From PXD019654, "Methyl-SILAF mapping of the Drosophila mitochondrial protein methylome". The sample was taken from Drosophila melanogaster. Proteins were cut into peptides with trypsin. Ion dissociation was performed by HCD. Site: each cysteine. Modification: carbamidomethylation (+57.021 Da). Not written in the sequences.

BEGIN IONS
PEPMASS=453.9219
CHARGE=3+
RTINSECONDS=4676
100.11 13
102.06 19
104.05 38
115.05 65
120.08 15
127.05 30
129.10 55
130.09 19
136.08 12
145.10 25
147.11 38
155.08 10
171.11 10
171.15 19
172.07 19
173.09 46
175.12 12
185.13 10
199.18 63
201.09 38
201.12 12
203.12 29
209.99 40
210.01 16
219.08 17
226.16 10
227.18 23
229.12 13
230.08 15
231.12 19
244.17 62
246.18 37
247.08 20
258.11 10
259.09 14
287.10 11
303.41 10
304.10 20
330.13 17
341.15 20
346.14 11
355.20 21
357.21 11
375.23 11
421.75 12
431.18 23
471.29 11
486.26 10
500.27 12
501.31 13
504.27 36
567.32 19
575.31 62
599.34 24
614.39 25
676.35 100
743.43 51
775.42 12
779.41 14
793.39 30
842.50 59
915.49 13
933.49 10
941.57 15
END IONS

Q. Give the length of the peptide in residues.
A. Number of residues: 13.

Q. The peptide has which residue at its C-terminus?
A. K, lysine.

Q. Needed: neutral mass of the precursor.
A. 1358.744 Da; that is (m/z − 1.00728) times 3.

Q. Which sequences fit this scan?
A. LIAEGTVTAEEVK
Reliability: probable
Lower-ranked matches: none in contention

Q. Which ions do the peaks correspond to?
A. 102.06: imm E | 129.10: y1-H2O | 130.09: y1-NH3 | 147.11: y1 | 199.18: a2 | 227.18: b2 | 246.18: y2 | 258.11: int AEG | 330.13: int AEE | 357.21: y3-H2O | 375.23: y3 | 431.18: int TAEE | 486.26: y4-H2O | 504.27: y4 | 567.32: b6-H2O | 575.31: y5 | 676.35: y6 | 775.42: y7 | 915.49: y9-H2O | 933.49: y9

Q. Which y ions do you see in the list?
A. y1, y2, y3, y4, y5, y6, y7 and y9.

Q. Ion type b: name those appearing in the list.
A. b2.